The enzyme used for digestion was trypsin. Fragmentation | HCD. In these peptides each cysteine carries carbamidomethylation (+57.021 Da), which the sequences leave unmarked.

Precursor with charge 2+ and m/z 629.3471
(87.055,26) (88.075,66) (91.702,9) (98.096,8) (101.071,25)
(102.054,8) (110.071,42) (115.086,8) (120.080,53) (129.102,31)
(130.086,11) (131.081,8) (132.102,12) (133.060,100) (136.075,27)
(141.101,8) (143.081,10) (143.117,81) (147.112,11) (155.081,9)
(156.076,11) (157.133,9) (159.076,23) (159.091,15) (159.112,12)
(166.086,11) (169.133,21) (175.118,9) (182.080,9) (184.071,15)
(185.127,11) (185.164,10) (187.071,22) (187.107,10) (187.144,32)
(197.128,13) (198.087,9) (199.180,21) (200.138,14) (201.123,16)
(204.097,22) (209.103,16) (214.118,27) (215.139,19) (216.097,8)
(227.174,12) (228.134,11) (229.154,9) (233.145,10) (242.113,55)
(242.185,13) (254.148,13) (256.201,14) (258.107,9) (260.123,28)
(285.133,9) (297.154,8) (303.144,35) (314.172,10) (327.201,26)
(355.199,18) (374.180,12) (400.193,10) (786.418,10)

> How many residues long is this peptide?
12 residues.

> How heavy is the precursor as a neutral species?
From (m/z − 1.00728) × 2 we get 1256.680 Da.

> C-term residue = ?
Residue: phenylalanine (F).

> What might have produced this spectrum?
TGTIVALEVAHF
Confidence: very strong, 99%
Lower-ranked matches: none in contention

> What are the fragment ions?
102.054 → imm(E)
110.071 → imm(H)
120.080 → imm(F)
131.081 → a(2)
159.076 → b(2)
166.086 → y(1)
242.113 → b(3)-H2O
260.123 → b(3)
285.133 → y(2)-H2O
303.144 → y(2)
314.172 → int ALE
355.199 → b(4)-H2O
374.180 → y(3)
786.418 → y(7)

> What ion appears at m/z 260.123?
The ion observed at m/z 260.123 is b(3). It represents the first 3 residues (TGT), charge 1+.

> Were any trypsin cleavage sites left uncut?
No missed cleavages.

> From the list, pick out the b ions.
b2 and b3.